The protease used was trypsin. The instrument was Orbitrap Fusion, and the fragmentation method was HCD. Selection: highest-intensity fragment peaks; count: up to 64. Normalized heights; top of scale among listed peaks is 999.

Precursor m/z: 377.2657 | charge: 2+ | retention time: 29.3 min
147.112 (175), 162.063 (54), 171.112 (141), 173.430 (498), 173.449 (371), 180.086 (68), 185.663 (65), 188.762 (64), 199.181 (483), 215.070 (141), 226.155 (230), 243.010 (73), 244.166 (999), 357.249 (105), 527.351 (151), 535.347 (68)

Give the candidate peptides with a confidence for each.
LIGILPK [very likely, 95%]

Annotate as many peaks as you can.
[(244.166, "y2"), (199.181, "a2"), (226.155, "y2-H2O"), (147.112, "y1"), (527.351, "y5"), (171.112, "int(IG)"), (357.249, "y3")]

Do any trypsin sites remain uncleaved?
Zero.

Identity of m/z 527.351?
The peak at m/z 527.351 is assigned to y5, which represents the last 5 residues (GILPK), charge 1+.

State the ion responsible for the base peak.
The signal at m/z 244.166 is annotated y2: the last 2 residues (PK), charge 1+.